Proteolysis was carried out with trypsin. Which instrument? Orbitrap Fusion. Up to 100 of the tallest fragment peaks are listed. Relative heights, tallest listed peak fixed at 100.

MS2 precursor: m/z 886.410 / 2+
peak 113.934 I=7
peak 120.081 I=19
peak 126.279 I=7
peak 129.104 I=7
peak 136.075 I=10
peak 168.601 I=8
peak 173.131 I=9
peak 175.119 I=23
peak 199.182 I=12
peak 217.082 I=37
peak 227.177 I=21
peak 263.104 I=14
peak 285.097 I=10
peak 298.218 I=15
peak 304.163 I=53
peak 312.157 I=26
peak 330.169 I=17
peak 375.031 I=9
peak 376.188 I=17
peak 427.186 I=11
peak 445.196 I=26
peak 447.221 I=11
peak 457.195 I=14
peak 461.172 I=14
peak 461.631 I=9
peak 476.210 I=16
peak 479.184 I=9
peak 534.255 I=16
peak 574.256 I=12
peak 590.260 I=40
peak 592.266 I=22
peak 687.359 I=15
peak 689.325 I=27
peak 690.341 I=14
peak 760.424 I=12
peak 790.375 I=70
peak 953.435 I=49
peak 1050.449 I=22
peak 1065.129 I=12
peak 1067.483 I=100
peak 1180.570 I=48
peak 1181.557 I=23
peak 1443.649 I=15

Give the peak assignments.
120.08 → Imm-F
136.08 → Imm-Y
175.12 → y1
217.08 → b2
263.10 → int DF
304.16 → y2
312.16 → b3-H2O
330.17 → b3
376.19 → int IDF
427.19 → b4-H2O
445.20 → b4
476.21 → y4
534.26 → y9^2
574.26 → b5-H2O
590.26 → y5
592.27 → b5
689.33 → y6
790.38 → y7
953.44 → y8
1050.45 → y9-NH3
1067.48 → y9
1180.57 → y10

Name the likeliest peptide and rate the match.
DTIDFLNYTVNGDER, probability 99%

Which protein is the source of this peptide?
Epidermal growth factor receptor kinase substrate 8 (EPS8, Q12929), residues 389 to 403.